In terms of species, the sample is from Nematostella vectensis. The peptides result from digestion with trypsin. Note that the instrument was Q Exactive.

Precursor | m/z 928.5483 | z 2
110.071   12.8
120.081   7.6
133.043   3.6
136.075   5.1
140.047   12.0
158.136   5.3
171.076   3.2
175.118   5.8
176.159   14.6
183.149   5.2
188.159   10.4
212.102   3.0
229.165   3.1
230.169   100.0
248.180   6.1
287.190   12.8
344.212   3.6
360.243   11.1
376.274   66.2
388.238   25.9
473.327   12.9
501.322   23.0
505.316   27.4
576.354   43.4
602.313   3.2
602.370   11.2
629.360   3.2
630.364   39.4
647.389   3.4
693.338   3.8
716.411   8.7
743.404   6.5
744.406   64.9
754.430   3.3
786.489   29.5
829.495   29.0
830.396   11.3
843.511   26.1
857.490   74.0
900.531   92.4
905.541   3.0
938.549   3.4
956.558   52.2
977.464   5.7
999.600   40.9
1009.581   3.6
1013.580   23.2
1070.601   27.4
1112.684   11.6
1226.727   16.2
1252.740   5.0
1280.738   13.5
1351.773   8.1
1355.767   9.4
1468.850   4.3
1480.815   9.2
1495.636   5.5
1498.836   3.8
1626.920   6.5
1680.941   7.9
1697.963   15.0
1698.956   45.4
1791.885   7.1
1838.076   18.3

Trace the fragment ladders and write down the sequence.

In neutral form, the 2+ precursor at m/z 928.5483 has a mass of 1855.082 Da.

Series: y; read from: C-terminus; start: water plus a proton (19.018):
y1 376.274: +357.256 = K(+229.16)
y2 505.316: +129.042 = E
y3 576.354: +71.038 = A
y5 786.489: +210.135 = possibly L/I + P
y6 843.511: +57.022 = G
y7 900.531: +57.020 = G
y8 999.600: +99.069 = V
y9 1112.684: +113.084 = L/I
y10 1226.727: +114.043 = N
y11 1355.767: +129.040 = E
y12 1468.850: +113.083 = L/I
Last y ion to MH+: 387.24 = possibly A + S, or G + T, after taking off the terminal +229.16

For the b series, read from the N-terminus and start from a proton (1.007):
b1 287.190: +286.183 = G with the terminal +229.16
b2 388.238: +101.048 = T
b3 501.322: +113.084 = L/I
b4 630.364: +129.042 = E
b5 744.406: +114.042 = N
b6 857.490: +113.084 = L/I
b7 956.558: +99.068 = V
b8 1013.580: +57.022 = G
b9 1070.601: +57.021 = G
b11 1280.738: +210.137 = possibly L/I + P
b12 1351.773: +71.035 = A
b13 1480.815: +129.042 = E
Taking water and the last b ion from MH+ leaves 357.26 = K(+229.16)

These singly charged ions give only part of the sequence: (tmt)-GTLENLVGG[210.137]AEK(tmt). Mass does not tell L from I, so L stands for either.

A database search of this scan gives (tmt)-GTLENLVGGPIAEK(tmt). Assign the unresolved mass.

Gap 210.137 -> PI (210.137)
Its calculated mass is 1855.082 Da, and the precursor gives 1855.082.

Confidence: confident
Fragment annotation: 212.10 = int GGP, 230.17 = intact tag, 287.19 = b1, 360.24 = a2, 376.27 = y1, 388.24 = b2, 473.33 = a3, 501.32 = b3, 505.32 = y2, 576.35 = y3, 602.37 = a4, 630.36 = b4, 716.41 = a5, 744.41 = b5, 786.49 = y5, 829.50 = a6, 843.51 = y6, 857.49 = b6, 900.53 = y7, 938.55 = b7-H2O, 956.56 = b7, 999.60 = y8, 1013.58 = b8, 1070.60 = b9, 1112.68 = y9, 1226.73 = y10, 1252.74 = a11, 1280.74 = b11, 1351.77 = b12, 1355.77 = y11, 1468.85 = y12, 1480.82 = b13